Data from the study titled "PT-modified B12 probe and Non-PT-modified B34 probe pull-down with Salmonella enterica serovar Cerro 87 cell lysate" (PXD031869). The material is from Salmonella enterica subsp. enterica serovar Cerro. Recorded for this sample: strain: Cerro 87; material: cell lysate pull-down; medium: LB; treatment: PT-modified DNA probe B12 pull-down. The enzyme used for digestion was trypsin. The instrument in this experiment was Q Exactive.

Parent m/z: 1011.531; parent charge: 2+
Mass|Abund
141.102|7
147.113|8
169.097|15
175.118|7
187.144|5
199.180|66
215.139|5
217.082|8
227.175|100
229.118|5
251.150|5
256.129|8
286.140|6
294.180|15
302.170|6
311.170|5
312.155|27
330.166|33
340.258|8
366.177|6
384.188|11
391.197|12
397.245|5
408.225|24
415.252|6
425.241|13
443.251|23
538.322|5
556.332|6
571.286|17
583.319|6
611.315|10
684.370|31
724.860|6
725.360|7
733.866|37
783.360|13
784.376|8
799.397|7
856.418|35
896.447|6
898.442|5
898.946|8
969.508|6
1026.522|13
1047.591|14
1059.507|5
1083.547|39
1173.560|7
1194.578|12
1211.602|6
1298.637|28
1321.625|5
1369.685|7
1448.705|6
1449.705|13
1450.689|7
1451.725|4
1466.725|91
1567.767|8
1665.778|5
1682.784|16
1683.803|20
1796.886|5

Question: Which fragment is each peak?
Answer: int. PA-CO at 141.102; y_1 at 147.113; int. PA at 169.097; a_2 at 199.180; int. N[Deamidated]T at 217.082; b_2 at 227.175; int. IN[Deamidated] at 229.118; int. PAS at 256.129; int. IGD at 286.140; y_2 at 294.180; int. IN[Deamidated]T-H2O at 312.155; int. IN[Deamidated]T at 330.166; b_3 at 340.258; int. PASQ at 384.188; y_3-NH3 at 391.197; y_3 at 408.225; int. LIN[Deamidated]T at 443.251; b_5-H2O at 538.322; b_5 at 556.332; y_4 at 571.286; y_5 at 684.370; y_14-H2O++ at 724.860; y_14-NH3++ at 725.360; y_14++ at 733.866; y_6 at 799.397; y_7 at 856.418; y_17++ at 898.442; y_17++ M+1 at 898.946; y_8 at 969.508; y_9 at 1026.522; y_10 at 1083.547; y_11-NH3 at 1194.578; y_11 at 1211.602; y_12 at 1298.637; y_13 at 1369.685; y_14-H2O at 1448.705; y_14-NH3 at 1449.705; y_14 at 1466.725; y_15 at 1567.767; y_16-NH3 at 1665.778; y_16 at 1682.784

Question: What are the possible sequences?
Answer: ILIN[Deamidated]TPASQGGIGDLYNFK (confident)

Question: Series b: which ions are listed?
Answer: b2, b3 and b5.

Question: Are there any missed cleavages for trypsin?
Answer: No.

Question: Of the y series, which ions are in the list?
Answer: y1, y2, y3, y4, y5, y6, y7, y8, y9, y10, y11, y12, y13, y14, y15, y16 and y17.

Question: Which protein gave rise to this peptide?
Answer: Aldehyde-alcohol dehydrogenase (adhE, A0A2T9QFM1), residues 394 to 412 (not unique: other genes encoding it, 1).